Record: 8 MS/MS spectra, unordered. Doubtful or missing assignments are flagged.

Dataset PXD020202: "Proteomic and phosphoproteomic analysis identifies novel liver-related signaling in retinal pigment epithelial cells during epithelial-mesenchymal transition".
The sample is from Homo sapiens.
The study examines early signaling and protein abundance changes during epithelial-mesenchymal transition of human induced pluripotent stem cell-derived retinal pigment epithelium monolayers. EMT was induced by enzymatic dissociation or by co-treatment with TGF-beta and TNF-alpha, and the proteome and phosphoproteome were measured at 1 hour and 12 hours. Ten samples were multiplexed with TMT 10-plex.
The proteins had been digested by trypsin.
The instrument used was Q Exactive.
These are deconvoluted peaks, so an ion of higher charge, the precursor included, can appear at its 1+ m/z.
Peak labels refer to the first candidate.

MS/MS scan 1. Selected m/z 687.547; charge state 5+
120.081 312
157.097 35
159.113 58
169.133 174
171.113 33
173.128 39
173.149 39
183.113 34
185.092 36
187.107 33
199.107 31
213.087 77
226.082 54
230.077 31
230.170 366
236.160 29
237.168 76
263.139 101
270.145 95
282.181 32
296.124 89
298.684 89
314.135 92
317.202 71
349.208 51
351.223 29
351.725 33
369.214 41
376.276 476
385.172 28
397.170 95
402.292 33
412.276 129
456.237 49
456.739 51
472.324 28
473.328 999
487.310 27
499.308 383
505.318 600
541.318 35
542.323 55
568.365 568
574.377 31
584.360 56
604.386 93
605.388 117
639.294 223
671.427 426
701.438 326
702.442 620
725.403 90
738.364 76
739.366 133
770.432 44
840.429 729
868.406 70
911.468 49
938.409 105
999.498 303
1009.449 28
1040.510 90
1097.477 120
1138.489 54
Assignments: 376.28 = y1, 473.33 = y2, 237.17 = y2^2+, 574.38 = y3, 671.43 = y4, 317.20 = b1, 938.41 = b6, 1009.45 = b7, 1138.49 = b8, 412.28 = b2-18, 499.31 = b3-98, 725.40 = b5-98, 840.43 = b6-98, 911.47 = b7-98, 1040.51 = b8-98, 402.29 = a2, 296.12 = internal PDT-18, 314.14 = internal PDT, 385.17 = internal PDTA, 397.17 = internal PSPD, 230.17 = whole tag
Best hit: [+229.1629]-SLS[+79.9663]PEDAESLSVLSVPSPDTANQEPTPK[+229.1629]
Assignment confidence: 80%
Alternative assignments: [+229.1629]-S[+79.9663]LSPEDAESLSVLSVPSPDTANQEPTPK[+229.1629] (confidence 5%)
These differ only in where the modification sits.

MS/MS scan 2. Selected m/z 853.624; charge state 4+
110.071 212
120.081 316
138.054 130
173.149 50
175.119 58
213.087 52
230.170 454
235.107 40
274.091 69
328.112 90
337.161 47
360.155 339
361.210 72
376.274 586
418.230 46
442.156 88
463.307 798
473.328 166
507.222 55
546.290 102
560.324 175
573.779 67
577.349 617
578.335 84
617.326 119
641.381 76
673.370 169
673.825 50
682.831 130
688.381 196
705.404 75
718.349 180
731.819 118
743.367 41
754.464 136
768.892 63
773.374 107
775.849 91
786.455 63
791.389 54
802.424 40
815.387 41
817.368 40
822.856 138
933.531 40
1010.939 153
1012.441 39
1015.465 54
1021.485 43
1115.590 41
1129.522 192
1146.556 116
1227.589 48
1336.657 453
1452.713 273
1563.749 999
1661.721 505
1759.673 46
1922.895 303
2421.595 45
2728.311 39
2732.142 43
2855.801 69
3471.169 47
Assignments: 376.27 = y1, 463.31 = y2, 577.35 = y3, 705.40 = y4, 1146.56 = y8, 573.78 = y8^2+, 361.21 = b1, 418.23 = b2, 546.29 = b3, 617.33 = b4, 560.32 = y3-17, 688.38 = y4-17, 802.42 = y5-17, 1129.52 = y8-17, 743.37 = b6-98, 731.82 = b12-98^2+, 1661.72 = b14-98, 1010.94 = b17-98^2+, 213.09 = internal PD, 328.11 = internal PDD, 337.16 = internal HAQ, 360.16 = internal PFD, 442.16 = internal PDDN, 507.22 = internal PFDF, 110.07 = imm. H, 120.08 = imm. F, 230.17 = whole tag
Best hit: [+229.1629]-MGQAGS[+79.9663]TISNS[+79.9663]HAQPFDFPDDNQNSK[+229.1629]
Assignment confidence: 30%
Alternative assignments: [+229.1629]-MGQAGS[+79.9663]TIS[+79.9663]NSHAQPFDFPDDNQNSK[+229.1629] (confidence 25%); [+229.1629]-MGQAGS[+79.9663]T[+79.9663]ISNSHAQPFDFPDDNQNSK[+229.1629] (confidence 25%); [+229.1629]-MGQAGST[+79.9663]ISNS[+79.9663]HAQPFDFPDDNQNSK[+229.1629] (confidence 5%)
These differ only in where the modification sits.

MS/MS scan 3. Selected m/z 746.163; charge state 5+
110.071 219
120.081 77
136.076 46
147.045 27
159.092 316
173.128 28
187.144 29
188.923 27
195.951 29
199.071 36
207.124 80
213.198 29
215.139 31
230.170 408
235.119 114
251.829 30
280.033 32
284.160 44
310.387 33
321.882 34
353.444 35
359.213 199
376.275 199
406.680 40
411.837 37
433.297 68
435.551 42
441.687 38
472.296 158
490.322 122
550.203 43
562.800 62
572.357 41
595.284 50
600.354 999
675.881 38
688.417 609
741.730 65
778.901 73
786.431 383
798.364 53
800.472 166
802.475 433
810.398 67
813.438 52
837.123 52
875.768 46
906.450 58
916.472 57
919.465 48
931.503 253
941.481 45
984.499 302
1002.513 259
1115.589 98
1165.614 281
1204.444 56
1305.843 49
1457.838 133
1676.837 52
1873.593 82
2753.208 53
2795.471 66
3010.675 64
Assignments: 376.28 = y1, 433.30 = y2, 688.42 = y5, 931.50 = y7, 1165.61 = y9, 359.21 = b1, 472.30 = b2, 600.35 = b3, 786.43 = b4, 1002.51 = b6, 1115.59 = b7, 984.50 = b6-18, 572.36 = a3, 187.14 = internal LT-28, 207.12 = internal HP-28, 215.14 = internal LT, 235.12 = internal HP, 110.07 = imm. H, 159.09 = imm. W, 230.17 = whole tag
Best hit: [+229.1629]-EIQWESLTTSAAEGAHPS[+79.9663]PLM[+15.9949]PHENPASGK[+229.1629]
Assignment confidence: 45%
Alternative assignments: [+229.1629]-EIQWESLTTS[+79.9663]AAEGAHPSPLM[+15.9949]PHENPASGK[+229.1629] (confidence 15%); [+229.1629]-EIQWESLT[+79.9663]TSAAEGAHPSPLM[+15.9949]PHENPASGK[+229.1629] (confidence 15%); [+229.1629]-EIQWESLTT[+79.9663]SAAEGAHPSPLM[+15.9949]PHENPASGK[+229.1629] (confidence 10%)
These differ only in where the modification sits.

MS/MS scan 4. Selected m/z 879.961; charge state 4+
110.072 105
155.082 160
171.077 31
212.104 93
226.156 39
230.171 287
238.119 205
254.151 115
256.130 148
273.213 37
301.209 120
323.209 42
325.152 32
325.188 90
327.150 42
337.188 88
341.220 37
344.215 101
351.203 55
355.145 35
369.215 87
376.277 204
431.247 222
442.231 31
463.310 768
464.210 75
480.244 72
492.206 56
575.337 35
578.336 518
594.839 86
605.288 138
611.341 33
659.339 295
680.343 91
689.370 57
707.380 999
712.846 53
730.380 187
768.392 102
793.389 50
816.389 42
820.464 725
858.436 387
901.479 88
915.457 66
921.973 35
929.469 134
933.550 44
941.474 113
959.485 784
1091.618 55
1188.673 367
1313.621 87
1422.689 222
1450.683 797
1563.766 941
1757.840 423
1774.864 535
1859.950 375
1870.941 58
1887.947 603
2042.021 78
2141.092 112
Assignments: 376.28 = y1, 463.31 = y2, 578.34 = y3, 707.38 = y4, 820.46 = y5, 933.55 = y6, 1091.62 = y8, 1188.67 = y9, 594.84 = y9^2+, 344.22 = b1, 431.25 = b2, 659.34 = b4, 730.38 = b5, 858.44 = b6, 959.49 = b7, 1313.62 = b10, 1450.68 = b11, 1563.77 = b12, 1774.86 = b14, 1887.95 = b15, 2042.02 = b17, 2141.09 = b18, 689.37 = y4-18, 941.47 = b7-18, 1757.84 = b14-17, 1422.69 = a11, 1859.95 = a15, 155.08 = internal PG, 212.10 = internal PN, 238.12 = internal PGT-18, 254.15 = internal PGV, 256.13 = internal PGT, 325.19 = internal LPN, 355.15 = internal PPC[+57.0215], 369.22 = internal PGTL, 442.23 = internal PGVTS, 492.21 = internal PPC[+57.0215]H, 605.29 = internal PPC[+57.0215]HL, 611.34 = internal PGTLIE, 110.07 = imm. H, 230.17 = whole tag
Best hit: [+229.1629]-NSPMAQTPPC[+57.0215]HLPNIPGVTSPGTLIEDSK[+229.1629]
Assignment confidence: 99%
Elemental formula: C147[13C]8H252N38[15N]2O48S2

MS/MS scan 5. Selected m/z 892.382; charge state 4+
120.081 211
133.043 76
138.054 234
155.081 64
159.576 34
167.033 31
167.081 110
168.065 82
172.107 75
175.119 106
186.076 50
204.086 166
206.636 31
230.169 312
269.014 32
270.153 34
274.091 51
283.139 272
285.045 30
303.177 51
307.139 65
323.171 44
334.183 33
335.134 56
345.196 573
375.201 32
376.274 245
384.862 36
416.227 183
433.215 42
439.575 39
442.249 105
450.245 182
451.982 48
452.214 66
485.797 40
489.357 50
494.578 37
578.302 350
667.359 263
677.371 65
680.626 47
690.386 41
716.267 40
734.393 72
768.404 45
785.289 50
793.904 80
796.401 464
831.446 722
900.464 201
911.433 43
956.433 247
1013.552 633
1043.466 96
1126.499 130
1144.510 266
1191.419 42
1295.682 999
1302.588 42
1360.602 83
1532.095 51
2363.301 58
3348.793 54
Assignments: 175.12 = y1, 303.18 = y2, 450.25 = y3, 578.30 = y4, 677.37 = y5, 734.39 = y6, 831.45 = y7, 416.23 = y7^2+, 345.20 = b1, 442.25 = b2, 667.36 = b4, 796.40 = b5, 956.43 = b6, 1043.47 = b7, 1144.51 = b8, 433.22 = y3-17, 900.46 = y8-98, 1013.55 = y9-98, 1295.68 = y12-98, 1126.50 = b8-18, 1360.60 = b10-98, 768.40 = a5, 155.08 = internal PG, 283.14 = internal PGQ, 323.17 = internal PPQ, 375.20 = internal VQF, 452.21 = internal PPQE, 120.08 = imm. F, 133.04 = imm. C(cam), 230.17 = whole tag
Best hit: [+229.1629]-DPPQEC[+57.0215]STFS[+79.9663]PTDSGEEPGQLS[+79.9663]PGVQFQR
Assignment confidence: 85%
Alternative assignments: [+229.1629]-DPPQEC[+57.0215]STFSPTDS[+79.9663]GEEPGQLS[+79.9663]PGVQFQR (confidence 10%); [+229.1629]-DPPQEC[+57.0215]STFSPT[+79.9663]DSGEEPGQLS[+79.9663]PGVQFQR (confidence 5%)
These differ only in where the modification sits.
Elemental formula: C142[13C]4H223N38[15N]O59P2S

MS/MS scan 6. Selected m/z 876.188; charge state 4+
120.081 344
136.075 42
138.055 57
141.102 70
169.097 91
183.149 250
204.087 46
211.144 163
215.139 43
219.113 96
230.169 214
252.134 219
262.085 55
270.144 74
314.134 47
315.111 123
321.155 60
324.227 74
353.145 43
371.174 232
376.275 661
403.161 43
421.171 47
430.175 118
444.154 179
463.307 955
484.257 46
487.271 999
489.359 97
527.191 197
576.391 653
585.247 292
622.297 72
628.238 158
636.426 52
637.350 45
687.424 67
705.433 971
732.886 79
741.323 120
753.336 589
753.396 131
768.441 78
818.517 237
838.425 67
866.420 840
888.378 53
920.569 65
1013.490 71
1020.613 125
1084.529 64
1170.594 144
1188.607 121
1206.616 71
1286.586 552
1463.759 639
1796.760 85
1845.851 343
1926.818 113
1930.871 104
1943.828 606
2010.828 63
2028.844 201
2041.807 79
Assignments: 376.28 = y1, 463.31 = y2, 576.39 = y3, 705.43 = y4, 818.52 = y5, 1020.61 = y7, 1463.76 = y11, 585.25 = b3, 753.34 = b5, 866.42 = b6, 1013.49 = b7, 1084.53 = b8, 1286.59 = b10, 687.42 = y4-18, 487.27 = b3-98, 768.44 = b6-98, 1188.61 = b10-98, 838.43 = a6, 141.10 = internal PA-28, 169.10 = internal PA, 183.15 = internal PI-28, 211.14 = internal PI, 215.14 = internal TI, 219.11 = internal FA, 252.13 = internal PAT-18, 262.09 = internal TC[+57.0215], 270.14 = internal PAT, 315.11 = internal PGC[+57.0215], 324.23 = internal PII, 371.17 = internal C[+57.0215]PI, 421.17 = internal FASD, 430.18 = internal PATC[+57.0215], 444.15 = internal PGC[+57.0215]E, 484.26 = internal C[+57.0215]PII, 120.08 = imm. F, 230.17 = whole tag
Best hit: [+229.1629]-SST[+79.9663]PAIFASDPATC[+57.0215]PIIPGC[+57.0215]ETTIEISK[+229.1629]
Assignment confidence: 50%
Alternative assignments: [+229.1629]-SS[+79.9663]TPAIFASDPATC[+57.0215]PIIPGC[+57.0215]ETTIEISK[+229.1629] (confidence 30%); [+229.1629]-S[+79.9663]STPAIFASDPATC[+57.0215]PIIPGC[+57.0215]ETTIEISK[+229.1629] (confidence 10%)
These differ only in where the modification sits.

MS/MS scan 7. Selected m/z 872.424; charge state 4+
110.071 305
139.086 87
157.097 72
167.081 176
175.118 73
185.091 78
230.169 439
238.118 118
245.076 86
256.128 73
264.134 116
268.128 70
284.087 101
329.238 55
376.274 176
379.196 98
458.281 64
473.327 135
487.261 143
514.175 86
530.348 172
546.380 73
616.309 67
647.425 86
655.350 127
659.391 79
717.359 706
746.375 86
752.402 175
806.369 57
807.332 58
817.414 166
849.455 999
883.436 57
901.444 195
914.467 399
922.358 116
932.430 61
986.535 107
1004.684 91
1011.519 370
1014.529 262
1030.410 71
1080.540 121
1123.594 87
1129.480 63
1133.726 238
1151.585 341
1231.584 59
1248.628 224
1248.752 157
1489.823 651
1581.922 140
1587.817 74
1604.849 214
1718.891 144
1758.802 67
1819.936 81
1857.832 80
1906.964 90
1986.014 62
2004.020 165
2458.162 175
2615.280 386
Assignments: 175.12 = y1, 487.26 = y4, 746.38 = y7, 817.41 = y8, 914.47 = y9, 1011.52 = y10, 329.24 = b1, 458.28 = b2, 717.36 = b5, 901.44 = b7, 1014.53 = b8, 1151.59 = b9, 1248.63 = b10, 1080.54 = y11-98, 883.44 = b7-18, 2458.16 = b23-18, 986.54 = a8, 1123.59 = a9, 238.12 = internal PGT-18, 256.13 = internal PGT, 379.20 = internal PPPS, 110.07 = imm. H, 230.17 = whole tag
Best hit: [+229.1629]-VESGDPSLHPPPSPGTPSATPAS[+79.9663]PPASATPSQR
Assignment confidence: 75%
Alternative assignments: [+229.1629]-VESGDPSLHPPPS[+79.9663]PGTPSATPASPPASATPSQR (confidence 5%)
These differ only in where the modification sits.

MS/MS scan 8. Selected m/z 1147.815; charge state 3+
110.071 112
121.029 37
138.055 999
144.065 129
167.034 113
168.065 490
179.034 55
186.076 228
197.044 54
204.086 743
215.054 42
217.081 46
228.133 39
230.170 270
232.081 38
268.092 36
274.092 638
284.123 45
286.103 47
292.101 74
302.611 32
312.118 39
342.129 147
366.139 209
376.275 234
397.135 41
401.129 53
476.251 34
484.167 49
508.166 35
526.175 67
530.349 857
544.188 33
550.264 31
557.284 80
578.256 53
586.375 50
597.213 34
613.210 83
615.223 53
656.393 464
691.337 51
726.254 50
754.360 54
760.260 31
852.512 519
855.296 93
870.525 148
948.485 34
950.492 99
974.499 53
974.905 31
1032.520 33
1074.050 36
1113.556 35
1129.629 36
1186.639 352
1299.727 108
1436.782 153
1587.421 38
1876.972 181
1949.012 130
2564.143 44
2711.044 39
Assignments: 376.28 = y1, 530.35 = y3, 754.36 = y5, 950.49 = y7, 1113.56 = y8, 557.28 = y8^2+, 656.39 = y5-98, 852.51 = y7-98, 1129.63 = y10-98, 1186.64 = y11-98, 1299.73 = y12-98, 1436.78 = y13-98, 1876.97 = y17-98, 974.50 = y18-98^2+, 312.12 = b3-18, 615.22 = b6-98, 228.13 = internal LGG, 284.12 = internal DAP, 342.13 = internal PED, 578.26 = internal PEDVH, 691.34 = internal PEDVHL, 110.07 = imm. H, 230.17 = whole tag
Best hit: [+42.0106]-ASES[+79.9663]DTEEFYDAPEDVHLGGGYPVGS[+79.9663]PGK[+229.1629]
Assignment confidence: 45%
Alternative assignments: [+42.0106]-AS[+79.9663]ESDTEEFYDAPEDVHLGGGYPVGS[+79.9663]PGK[+229.1629] (confidence 25%); [+42.0106]-ASESDT[+79.9663]EEFYDAPEDVHLGGGYPVGS[+79.9663]PGK[+229.1629] (confidence 15%)
These differ only in where the modification sits.